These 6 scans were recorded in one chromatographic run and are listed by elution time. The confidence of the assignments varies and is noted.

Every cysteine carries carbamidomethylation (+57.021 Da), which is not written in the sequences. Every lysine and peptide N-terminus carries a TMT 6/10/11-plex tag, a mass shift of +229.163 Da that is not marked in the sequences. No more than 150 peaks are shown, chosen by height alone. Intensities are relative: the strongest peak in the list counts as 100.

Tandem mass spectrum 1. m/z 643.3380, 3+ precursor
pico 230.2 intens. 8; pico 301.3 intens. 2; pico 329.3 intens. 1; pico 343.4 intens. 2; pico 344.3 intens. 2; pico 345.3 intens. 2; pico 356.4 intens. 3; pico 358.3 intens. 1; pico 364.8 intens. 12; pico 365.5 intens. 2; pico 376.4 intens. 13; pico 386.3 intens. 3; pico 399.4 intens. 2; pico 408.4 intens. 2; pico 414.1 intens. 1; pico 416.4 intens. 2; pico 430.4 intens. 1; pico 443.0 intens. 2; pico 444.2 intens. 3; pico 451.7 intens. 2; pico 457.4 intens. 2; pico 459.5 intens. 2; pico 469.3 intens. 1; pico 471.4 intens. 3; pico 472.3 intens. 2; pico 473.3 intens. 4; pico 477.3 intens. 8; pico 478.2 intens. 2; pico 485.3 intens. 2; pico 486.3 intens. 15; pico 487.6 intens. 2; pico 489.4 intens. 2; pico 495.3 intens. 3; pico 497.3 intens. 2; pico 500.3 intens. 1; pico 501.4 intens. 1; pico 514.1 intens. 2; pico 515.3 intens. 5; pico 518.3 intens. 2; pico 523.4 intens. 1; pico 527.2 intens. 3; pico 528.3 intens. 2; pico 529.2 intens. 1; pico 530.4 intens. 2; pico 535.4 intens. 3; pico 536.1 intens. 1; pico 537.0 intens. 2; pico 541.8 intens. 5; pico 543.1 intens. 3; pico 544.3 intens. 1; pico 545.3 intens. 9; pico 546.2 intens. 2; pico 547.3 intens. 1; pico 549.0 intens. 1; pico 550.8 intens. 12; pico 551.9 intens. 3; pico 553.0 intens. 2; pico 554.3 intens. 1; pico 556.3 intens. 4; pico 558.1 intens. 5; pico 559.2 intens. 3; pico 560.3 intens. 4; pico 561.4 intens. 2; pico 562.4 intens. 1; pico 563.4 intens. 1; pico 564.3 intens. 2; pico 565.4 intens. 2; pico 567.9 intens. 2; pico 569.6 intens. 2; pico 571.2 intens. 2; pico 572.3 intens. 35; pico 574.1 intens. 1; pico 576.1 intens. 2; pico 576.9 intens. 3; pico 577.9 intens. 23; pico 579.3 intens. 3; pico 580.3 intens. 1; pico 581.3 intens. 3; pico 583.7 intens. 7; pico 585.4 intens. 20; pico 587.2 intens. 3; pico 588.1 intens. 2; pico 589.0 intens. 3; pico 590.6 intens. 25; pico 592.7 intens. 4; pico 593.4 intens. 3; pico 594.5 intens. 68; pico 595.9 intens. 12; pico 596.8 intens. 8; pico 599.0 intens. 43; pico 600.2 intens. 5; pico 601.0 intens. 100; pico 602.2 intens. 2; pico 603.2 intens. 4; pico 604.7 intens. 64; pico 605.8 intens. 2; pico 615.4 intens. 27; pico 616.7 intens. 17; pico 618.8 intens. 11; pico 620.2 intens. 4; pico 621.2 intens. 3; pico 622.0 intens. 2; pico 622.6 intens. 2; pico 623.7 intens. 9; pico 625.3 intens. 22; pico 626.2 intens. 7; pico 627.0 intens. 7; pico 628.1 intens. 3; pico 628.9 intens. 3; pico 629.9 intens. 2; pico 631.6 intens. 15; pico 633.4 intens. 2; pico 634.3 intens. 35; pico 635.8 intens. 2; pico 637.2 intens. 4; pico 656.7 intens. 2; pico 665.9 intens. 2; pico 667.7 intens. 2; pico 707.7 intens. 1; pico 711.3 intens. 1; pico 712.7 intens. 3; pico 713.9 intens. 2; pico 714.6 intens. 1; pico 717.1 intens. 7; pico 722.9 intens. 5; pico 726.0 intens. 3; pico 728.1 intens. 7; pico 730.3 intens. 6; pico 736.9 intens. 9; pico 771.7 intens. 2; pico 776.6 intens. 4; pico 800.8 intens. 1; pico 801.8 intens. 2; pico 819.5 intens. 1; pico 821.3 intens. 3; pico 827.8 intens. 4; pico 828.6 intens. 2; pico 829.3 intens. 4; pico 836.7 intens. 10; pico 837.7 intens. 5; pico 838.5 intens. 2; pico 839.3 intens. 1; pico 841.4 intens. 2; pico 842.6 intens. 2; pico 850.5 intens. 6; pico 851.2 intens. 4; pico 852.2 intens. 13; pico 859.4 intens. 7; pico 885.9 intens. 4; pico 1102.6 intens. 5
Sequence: RNTEESSS(ph)PVRK - weak, 55% / RNTEESS(ph)SPVRK - very weak, 35% / RNTEES(ph)SSPVRK - very weak, 10%
Too few site-determining ions to place the modification firmly.
Source protein: Zinc finger CCCH domain-containing protein 13 (ZC3H13, Q5T200)
Fragment ions, assuming the first:
mz,ion
376.4,y1+
631.6,y3+
364.8,y4++
477.3,y10+++
386.3,b1+
859.4,b5+
601.0,b8++
486.3,y7-H3PO4++
550.8,y8-H3PO4++
615.4,y9-H3PO4++
1102.6,b8-H3PO4+
728.1,b11-H3PO4++

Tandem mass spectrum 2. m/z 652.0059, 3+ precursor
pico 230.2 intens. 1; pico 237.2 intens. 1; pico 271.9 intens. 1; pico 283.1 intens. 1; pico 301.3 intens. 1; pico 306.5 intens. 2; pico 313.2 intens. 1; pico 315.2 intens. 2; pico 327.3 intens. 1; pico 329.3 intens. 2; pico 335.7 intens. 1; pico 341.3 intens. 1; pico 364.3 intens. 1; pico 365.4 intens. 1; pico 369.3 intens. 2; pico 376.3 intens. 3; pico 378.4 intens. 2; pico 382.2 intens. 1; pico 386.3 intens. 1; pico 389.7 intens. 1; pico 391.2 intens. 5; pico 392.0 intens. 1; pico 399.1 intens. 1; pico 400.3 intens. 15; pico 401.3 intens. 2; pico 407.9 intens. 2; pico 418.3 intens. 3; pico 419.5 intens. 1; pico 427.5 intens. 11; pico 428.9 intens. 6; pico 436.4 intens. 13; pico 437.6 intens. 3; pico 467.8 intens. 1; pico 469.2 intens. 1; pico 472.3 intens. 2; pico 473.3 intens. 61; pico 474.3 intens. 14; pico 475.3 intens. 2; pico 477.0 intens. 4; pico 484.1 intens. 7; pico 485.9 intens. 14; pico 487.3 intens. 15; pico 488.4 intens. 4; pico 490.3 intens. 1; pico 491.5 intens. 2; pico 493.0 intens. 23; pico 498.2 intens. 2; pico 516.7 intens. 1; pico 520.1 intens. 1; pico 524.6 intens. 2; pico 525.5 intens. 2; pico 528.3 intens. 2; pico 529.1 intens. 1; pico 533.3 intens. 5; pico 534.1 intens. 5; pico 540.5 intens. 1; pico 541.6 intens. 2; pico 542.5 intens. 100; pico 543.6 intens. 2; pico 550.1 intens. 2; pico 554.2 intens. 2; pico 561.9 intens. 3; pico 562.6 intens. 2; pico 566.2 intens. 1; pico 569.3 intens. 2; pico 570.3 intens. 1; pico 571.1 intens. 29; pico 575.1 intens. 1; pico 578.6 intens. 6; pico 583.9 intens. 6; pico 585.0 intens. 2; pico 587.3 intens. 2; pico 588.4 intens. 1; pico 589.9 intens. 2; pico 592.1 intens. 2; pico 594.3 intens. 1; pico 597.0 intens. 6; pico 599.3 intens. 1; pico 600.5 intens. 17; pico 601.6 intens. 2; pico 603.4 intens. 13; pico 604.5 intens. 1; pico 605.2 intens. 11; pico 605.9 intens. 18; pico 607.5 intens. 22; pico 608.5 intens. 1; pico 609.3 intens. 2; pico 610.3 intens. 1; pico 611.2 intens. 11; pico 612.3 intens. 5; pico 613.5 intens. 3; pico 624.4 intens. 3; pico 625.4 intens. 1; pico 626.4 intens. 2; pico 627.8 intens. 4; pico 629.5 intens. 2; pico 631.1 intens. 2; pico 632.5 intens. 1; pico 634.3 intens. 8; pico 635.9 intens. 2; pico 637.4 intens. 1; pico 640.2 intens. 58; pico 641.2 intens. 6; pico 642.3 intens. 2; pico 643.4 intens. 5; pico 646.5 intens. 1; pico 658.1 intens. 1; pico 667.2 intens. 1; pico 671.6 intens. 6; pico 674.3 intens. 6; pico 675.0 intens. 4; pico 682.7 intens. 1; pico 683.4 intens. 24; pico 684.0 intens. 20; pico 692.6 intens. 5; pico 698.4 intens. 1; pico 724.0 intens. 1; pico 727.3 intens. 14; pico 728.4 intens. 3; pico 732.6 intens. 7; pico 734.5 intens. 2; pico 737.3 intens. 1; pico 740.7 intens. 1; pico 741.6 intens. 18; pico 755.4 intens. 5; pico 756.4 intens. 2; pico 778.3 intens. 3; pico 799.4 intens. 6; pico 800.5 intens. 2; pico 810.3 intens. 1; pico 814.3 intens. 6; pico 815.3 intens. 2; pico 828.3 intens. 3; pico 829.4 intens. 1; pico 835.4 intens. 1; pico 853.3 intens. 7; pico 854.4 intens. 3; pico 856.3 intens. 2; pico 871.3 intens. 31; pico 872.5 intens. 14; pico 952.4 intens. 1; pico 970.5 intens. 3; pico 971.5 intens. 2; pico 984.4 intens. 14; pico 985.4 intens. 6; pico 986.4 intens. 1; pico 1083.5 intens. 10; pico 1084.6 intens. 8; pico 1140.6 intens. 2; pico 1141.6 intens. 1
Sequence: VASPSQGQVGSSS(ph)PK - moderate, 80% / VASPSQGQVGSS(ph)SPK - very weak, 15%
Too few site-determining ions to place the modification firmly.
Source protein: Plakophilin-4 (PKP4, Q99569)
Fragment ions, assuming the first:
mz,ion
376.3,y1+
473.3,y2+
640.2,y3+
727.3,y4+
814.3,y5+
871.3,y6+
970.5,y7+
485.9,y7++
400.3,b2+
487.3,b3+
799.4,b6+
984.4,b8+
493.0,b8++
1083.5,b9+
542.5,b9++
1140.6,b10+
571.1,b10++
741.6,b13++
853.3,y6-H2O+
605.2,b11-H2O++
436.4,y6++ or y7-H3PO4++
401.3,b2+ isotope
474.3,y2+ isotope
488.4,b3+ isotope
641.2,y3+ isotope
728.4,y4+ isotope
800.5,b6+ isotope
815.3,y5+ isotope
971.5,y7+ isotope
985.4,b8+ isotope
1084.6,b9+ isotope
1141.6,b10+ isotope

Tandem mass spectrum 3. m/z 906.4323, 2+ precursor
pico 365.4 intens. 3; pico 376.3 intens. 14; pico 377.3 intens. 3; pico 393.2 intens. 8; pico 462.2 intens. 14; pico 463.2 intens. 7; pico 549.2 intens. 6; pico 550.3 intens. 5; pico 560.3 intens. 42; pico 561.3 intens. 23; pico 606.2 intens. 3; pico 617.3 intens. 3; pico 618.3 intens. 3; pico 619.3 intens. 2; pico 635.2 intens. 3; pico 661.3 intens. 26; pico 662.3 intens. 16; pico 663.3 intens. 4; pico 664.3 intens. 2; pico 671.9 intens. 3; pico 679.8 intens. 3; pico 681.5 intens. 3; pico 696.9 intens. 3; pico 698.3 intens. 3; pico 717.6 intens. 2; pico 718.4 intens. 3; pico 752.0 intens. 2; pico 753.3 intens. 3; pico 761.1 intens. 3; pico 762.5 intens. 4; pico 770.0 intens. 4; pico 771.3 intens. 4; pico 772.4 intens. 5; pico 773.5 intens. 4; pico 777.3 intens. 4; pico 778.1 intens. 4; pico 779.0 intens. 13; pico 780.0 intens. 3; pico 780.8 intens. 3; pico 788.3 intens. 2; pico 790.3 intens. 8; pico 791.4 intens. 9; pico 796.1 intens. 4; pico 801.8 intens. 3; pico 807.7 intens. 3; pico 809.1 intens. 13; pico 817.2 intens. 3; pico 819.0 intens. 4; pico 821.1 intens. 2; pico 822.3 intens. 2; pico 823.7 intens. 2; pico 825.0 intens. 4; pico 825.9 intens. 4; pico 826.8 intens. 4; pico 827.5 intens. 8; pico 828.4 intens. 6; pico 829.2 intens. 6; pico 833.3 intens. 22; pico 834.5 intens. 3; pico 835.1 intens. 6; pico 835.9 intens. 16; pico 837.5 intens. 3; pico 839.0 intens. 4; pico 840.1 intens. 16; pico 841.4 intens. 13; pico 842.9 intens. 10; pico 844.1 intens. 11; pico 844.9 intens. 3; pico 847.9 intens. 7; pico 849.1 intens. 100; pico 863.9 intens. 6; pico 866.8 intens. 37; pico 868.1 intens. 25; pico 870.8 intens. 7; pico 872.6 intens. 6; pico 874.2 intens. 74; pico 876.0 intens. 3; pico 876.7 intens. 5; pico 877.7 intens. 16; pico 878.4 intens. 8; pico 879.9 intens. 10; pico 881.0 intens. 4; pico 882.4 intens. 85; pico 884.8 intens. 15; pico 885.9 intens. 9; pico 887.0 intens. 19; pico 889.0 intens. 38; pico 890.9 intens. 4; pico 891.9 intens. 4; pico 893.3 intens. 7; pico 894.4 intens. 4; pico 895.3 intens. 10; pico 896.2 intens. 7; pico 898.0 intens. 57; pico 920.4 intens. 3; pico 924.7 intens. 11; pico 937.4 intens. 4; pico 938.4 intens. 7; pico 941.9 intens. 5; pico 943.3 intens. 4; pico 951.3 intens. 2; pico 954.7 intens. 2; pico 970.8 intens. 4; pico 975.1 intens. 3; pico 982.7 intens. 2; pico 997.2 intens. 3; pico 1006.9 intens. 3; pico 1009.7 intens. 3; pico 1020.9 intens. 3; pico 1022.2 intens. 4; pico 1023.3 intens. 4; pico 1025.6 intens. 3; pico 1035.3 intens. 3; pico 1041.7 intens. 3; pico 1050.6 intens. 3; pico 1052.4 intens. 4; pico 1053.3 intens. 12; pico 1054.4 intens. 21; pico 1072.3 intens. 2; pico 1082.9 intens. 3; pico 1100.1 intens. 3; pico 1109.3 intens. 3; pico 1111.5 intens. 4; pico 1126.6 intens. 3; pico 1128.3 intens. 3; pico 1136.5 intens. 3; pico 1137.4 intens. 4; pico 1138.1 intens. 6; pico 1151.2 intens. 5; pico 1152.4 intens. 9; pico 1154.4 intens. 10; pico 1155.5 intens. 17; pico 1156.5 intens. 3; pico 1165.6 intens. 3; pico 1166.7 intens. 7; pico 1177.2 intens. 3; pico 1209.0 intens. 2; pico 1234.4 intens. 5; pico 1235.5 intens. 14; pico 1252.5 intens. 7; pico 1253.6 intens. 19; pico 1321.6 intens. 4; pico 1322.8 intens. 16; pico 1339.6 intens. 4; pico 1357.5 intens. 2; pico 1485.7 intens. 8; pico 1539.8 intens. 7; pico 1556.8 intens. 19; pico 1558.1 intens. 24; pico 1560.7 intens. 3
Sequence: YSS(ph)GGNFETPSK - strong, 90% / YS(ph)SGGNFETPSK - very weak, 5%
Too few site-determining ions to place the modification firmly.
Mass error: -2.4 ppm | Matched intensity: 12% | Cleavages seen: 6 of 11 | Source protein: Occludin (OCLN, Q16625)
Fragment ions, assuming the first:
mz,ion
376.3,y1+
560.3,y3+
661.3,y4+
937.4,y6+
1165.6,y9+
393.2,b1+
1252.5,b9+
462.2,b2-H2O+
549.2,b3-H3PO4+
606.2,b4-H3PO4+
777.3,b6-H3PO4+
1053.3,b8-H3PO4+
1154.4,b9-H3PO4+
1235.5,b9-NH3+
377.3,y1+ isotope

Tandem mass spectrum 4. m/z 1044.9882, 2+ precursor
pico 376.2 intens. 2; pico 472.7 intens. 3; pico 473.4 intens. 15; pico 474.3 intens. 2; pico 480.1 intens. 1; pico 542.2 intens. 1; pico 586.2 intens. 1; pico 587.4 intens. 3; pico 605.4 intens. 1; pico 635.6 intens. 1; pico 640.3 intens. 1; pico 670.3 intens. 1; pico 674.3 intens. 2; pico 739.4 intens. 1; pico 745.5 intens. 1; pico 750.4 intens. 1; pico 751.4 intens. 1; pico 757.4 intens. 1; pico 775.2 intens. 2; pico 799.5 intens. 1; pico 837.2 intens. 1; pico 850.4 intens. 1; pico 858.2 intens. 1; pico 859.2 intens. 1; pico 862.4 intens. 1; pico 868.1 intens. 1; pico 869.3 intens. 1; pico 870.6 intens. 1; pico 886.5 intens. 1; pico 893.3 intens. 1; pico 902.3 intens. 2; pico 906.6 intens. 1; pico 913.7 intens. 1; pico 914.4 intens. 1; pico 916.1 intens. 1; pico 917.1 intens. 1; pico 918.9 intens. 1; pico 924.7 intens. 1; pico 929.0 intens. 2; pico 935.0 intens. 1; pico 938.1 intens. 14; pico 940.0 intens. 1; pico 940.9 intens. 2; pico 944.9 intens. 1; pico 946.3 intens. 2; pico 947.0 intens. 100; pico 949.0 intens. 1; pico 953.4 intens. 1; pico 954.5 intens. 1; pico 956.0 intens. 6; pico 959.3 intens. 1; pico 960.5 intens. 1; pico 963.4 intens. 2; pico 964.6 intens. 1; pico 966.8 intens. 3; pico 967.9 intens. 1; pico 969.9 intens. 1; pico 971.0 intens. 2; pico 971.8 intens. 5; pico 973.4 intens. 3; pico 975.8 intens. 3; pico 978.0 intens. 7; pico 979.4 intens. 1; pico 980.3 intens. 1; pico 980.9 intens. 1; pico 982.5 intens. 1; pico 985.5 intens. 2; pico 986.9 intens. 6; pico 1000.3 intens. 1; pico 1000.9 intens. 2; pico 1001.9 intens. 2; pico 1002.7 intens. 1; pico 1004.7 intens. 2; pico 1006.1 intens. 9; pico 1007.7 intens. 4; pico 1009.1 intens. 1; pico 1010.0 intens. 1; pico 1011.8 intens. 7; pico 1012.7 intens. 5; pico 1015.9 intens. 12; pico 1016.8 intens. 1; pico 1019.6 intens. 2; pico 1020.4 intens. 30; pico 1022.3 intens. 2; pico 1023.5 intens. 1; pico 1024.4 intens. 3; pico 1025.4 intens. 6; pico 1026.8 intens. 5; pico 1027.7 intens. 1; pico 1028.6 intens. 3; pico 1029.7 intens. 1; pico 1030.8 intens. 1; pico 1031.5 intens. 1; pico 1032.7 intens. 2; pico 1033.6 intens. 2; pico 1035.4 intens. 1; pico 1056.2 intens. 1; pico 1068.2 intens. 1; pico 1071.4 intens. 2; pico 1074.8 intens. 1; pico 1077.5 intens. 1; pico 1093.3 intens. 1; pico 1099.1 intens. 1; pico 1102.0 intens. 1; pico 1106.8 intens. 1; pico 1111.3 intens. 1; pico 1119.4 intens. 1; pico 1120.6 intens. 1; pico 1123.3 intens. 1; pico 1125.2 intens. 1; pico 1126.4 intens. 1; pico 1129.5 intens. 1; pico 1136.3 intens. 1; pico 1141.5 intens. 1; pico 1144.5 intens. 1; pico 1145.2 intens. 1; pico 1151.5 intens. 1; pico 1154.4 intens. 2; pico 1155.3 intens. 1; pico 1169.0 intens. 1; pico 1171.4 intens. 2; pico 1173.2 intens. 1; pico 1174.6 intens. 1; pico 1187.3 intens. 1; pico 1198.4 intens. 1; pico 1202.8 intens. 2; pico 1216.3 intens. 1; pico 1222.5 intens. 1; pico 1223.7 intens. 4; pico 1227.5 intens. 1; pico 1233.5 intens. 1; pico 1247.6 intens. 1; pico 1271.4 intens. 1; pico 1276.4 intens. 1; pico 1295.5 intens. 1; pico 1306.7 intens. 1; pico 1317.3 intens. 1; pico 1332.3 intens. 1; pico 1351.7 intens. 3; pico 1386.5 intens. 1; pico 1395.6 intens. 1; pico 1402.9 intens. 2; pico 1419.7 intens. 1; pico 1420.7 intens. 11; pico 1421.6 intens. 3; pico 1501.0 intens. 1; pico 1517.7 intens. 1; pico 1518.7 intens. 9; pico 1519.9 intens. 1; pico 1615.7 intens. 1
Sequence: LMLSTSEYS(ph)QS(ph)PK - strong, 85% / LMLSTS(ph)EYSQS(ph)PK - very weak, 5%
Too few site-determining ions to place the modification firmly.
Mass error: -1.9 ppm | Matched intensity: 10% | Cleavages seen: 3 of 12 | Source protein: TP53-binding protein 1 (TP53BP1, Q12888)
Fragment ions, assuming the first:
mz,ion
473.4,y2+
587.4,b3+
1154.4,b8+
973.4,b7-H2O+
1223.7,b9-H3PO4+
1351.7,b10-H3PO4+
1518.7,b11-H3PO4+
1155.3,b8+ isotope

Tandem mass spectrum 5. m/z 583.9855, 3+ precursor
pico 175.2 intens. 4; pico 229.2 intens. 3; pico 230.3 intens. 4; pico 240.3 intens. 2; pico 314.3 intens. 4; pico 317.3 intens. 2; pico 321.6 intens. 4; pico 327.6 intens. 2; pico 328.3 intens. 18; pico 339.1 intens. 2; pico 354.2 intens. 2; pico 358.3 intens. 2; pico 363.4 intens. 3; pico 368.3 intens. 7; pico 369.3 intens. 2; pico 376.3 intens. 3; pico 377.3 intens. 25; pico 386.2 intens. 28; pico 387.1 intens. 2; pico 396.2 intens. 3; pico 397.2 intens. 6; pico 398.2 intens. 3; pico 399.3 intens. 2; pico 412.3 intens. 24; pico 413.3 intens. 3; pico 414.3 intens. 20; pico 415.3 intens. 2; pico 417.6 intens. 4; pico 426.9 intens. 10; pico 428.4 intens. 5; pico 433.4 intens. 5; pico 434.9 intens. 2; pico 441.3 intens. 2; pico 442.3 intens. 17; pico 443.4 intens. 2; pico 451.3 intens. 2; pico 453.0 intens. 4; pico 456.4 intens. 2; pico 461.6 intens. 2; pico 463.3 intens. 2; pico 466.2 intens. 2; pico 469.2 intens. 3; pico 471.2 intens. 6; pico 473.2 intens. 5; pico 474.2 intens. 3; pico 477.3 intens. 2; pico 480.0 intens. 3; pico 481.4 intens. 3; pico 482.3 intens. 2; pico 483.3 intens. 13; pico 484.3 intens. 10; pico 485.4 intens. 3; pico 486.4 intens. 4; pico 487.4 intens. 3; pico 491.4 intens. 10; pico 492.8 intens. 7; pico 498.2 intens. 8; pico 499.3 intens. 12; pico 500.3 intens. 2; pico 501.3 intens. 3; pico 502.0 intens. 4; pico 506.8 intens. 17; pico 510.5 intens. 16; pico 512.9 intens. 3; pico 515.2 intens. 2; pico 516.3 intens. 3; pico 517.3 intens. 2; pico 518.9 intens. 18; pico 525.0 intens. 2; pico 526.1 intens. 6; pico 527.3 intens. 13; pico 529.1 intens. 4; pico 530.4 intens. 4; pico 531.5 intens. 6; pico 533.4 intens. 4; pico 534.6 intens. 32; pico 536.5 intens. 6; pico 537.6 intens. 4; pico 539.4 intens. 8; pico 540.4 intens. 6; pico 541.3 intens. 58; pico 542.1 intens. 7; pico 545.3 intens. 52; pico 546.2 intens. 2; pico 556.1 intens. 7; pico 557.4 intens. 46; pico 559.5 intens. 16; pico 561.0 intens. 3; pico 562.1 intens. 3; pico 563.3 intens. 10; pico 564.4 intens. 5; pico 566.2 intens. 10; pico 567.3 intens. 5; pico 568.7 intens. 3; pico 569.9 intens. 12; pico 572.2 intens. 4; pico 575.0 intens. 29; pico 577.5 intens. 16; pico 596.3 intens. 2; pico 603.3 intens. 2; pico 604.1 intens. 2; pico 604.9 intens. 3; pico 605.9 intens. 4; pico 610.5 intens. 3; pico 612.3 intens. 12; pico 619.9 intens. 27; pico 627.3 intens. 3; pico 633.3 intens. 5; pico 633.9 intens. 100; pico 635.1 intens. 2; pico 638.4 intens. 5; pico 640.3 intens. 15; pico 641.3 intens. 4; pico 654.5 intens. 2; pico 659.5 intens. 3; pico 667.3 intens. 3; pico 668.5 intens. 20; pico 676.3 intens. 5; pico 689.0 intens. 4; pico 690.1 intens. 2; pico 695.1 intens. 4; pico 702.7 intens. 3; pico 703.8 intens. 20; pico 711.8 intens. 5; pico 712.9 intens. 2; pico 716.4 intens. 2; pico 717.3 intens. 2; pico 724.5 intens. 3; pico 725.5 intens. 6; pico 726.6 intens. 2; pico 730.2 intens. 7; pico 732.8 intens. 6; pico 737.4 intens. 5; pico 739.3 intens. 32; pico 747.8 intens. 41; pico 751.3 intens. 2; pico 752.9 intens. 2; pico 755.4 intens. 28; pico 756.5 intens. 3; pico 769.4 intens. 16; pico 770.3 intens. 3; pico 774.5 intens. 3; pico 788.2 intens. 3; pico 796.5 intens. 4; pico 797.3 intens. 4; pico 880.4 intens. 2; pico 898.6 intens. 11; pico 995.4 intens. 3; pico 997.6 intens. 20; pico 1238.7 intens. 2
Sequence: SS(ph)IRVEEIIPAAR - strong, 95%
Mass error: -2.4 ppm | Matched intensity: 38% | Cleavages seen: 9 of 12 | Source protein: Ubiquitin carboxyl-terminal hydrolase 24 (USP24, Q9UPU5)
Fragment ions:
mz,ion
175.2,y1+
414.3,y4+
527.3,y5+
640.3,y6+
769.4,y7+
898.6,y8+
997.6,y9+
577.5,y10++
633.9,y11++
377.3,b4++
426.9,b5++
491.4,b6++
612.3,b8++
386.2,b2-H3PO4+
328.3,b4-H3PO4++
442.3,b6-H3PO4++
506.8,b7-H3PO4++
563.3,b8-H3PO4++
1238.7,b9-H3PO4+
619.9,b9-H3PO4++
703.8,b11-H3PO4++
739.3,b12-H3PO4++
499.3,y9++ or b3-H3PO4+
668.5,b10-H3PO4++ or y12-H3PO4++
387.1,b2-H3PO4+ isotope
415.3,y4+ isotope
641.3,y6+ isotope
770.3,y7+ isotope

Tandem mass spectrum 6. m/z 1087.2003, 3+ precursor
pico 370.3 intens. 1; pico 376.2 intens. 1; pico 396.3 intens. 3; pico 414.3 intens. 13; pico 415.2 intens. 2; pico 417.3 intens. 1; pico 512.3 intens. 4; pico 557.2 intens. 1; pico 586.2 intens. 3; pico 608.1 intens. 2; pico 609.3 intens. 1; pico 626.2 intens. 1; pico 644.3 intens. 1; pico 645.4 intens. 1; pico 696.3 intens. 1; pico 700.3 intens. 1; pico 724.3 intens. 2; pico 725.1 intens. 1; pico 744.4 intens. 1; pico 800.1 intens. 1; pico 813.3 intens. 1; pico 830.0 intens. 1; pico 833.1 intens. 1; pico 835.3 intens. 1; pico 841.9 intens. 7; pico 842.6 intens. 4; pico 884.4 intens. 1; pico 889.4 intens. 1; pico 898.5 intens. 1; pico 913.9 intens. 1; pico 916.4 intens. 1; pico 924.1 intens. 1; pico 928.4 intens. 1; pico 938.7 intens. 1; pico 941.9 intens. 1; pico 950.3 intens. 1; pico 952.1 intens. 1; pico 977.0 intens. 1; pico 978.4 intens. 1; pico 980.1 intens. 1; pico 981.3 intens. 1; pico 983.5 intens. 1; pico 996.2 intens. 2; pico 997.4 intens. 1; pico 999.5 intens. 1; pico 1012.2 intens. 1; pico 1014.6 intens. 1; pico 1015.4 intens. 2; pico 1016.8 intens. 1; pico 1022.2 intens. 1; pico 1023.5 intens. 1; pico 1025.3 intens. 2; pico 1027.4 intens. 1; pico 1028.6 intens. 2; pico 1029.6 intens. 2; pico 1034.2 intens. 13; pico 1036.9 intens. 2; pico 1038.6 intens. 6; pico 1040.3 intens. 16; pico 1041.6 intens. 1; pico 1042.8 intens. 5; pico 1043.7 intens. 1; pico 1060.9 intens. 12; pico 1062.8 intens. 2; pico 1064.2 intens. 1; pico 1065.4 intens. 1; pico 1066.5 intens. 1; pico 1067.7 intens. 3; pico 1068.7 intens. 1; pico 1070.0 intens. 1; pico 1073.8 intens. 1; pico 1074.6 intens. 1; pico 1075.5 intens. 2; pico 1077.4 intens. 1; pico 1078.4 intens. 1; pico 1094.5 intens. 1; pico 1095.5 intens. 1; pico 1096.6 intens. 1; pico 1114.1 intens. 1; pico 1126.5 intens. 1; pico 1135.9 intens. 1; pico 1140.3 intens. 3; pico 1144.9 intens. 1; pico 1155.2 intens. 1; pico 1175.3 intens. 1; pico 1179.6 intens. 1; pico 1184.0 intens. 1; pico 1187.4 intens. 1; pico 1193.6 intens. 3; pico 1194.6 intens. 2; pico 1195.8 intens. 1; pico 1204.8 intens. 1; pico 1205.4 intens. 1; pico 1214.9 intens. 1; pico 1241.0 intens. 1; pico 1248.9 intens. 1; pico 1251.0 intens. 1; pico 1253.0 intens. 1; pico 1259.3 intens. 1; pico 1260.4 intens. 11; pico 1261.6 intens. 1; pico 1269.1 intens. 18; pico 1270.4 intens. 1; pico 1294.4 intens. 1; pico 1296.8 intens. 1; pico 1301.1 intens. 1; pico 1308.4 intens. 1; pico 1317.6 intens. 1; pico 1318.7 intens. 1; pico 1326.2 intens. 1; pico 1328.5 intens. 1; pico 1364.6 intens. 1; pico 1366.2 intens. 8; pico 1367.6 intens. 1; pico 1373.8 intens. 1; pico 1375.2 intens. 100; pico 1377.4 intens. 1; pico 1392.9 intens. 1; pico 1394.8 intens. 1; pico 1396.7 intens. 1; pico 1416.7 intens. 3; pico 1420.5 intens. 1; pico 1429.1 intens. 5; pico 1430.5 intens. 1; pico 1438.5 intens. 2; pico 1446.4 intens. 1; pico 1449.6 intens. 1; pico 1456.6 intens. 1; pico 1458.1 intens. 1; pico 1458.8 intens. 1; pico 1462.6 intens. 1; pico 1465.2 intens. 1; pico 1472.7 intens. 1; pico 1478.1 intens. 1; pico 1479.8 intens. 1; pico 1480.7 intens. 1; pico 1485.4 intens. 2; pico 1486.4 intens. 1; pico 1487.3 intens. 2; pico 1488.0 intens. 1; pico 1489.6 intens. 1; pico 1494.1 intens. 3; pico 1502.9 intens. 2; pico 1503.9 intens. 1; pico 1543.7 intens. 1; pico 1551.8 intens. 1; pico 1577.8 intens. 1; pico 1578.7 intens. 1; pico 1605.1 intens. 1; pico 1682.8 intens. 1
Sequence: TT(ph)PDQELVPASEPVWERPWSVEEIR - moderate, 75% / T(ph)TPDQELVPASEPVWERPWSVEEIR - very weak, 10%
Too few site-determining ions to place the modification firmly.
Source protein: WASH complex subunit 2C (WASHC2C, Q9Y4E1)
Fragment ions, assuming the first:
mz,ion
1015.4,y8+
586.2,y9++
841.9,y13++
1034.2,y17++
1140.3,y19++
1269.1,y21++
512.3,b2+
724.3,b4+
1193.6,b8+
1260.4,y21-NH3++
414.3,b2-H3PO4+
1494.1,b24-H3PO4++
415.2,b2-H3PO4+ isotope
725.1,b4+ isotope
1194.6,b8+ isotope

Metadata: The sample analysed here came from Homo sapiens. Experimental condition: strain: HEK293T; material: cells; extract: phosphopeptide enrichment (Fe-NTA); fraction: 5. Peptides were produced with trypsin as the protease. Recorded with CID fragmentation (instrument: Orbitrap Fusion Lumos). MS2 resolution: low (0.5 m/z tolerance).